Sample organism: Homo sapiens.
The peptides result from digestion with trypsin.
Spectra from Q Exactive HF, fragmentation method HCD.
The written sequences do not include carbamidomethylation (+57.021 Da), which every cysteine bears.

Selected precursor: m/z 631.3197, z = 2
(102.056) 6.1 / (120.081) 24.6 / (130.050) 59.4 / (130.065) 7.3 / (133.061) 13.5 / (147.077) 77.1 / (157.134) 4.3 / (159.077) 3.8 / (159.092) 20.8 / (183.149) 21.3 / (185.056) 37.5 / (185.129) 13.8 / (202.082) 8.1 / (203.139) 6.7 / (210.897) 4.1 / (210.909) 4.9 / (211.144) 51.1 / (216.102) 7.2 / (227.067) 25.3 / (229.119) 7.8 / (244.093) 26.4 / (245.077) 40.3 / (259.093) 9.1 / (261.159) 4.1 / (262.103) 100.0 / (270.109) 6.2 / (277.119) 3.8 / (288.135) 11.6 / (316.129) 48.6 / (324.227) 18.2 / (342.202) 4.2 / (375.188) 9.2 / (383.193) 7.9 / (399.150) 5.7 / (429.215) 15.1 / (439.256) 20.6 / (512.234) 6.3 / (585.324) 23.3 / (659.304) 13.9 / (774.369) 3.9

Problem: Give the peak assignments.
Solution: y1 (147.077) | y2 (262.103) | y3 (375.188) | y5 (585.324) | b7 (774.369) | y1-NH3 (130.050) | y2-H2O (244.093) | y2-NH3 (245.077) | b4-H2O (383.193) | b5-H2O (512.234) | b6-H2O (659.304) | int. GT (159.077) | int. PL-CO (183.149) | int. PL (211.144) | int. ID (229.119) | int. EE (259.093) | int. EF (277.119) | int. PLI (324.227) | int. LID (342.202) | int. PLID (439.256) | Imm-E (102.056) | Imm-F (120.081)

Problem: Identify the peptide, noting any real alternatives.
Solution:
1. LGTEEFPLIDQ (secure)